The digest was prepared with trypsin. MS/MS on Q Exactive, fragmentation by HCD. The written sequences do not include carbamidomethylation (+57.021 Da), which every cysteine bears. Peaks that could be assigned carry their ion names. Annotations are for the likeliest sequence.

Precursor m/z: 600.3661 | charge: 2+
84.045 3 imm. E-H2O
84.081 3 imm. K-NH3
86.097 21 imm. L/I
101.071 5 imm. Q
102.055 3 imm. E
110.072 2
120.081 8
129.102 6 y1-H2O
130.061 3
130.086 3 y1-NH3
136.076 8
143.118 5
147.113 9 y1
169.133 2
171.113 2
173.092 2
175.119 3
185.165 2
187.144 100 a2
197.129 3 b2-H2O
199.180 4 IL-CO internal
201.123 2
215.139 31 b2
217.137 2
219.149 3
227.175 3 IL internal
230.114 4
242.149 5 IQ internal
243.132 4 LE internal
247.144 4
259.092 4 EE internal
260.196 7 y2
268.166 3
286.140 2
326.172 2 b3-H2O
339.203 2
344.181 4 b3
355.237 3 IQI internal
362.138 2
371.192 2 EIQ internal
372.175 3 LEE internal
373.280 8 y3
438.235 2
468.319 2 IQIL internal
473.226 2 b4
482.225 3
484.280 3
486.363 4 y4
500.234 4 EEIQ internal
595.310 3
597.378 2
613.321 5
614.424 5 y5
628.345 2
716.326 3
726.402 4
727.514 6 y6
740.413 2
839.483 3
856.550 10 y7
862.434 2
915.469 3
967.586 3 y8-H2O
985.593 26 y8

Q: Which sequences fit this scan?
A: TLEEIQILLK (confident, 99%)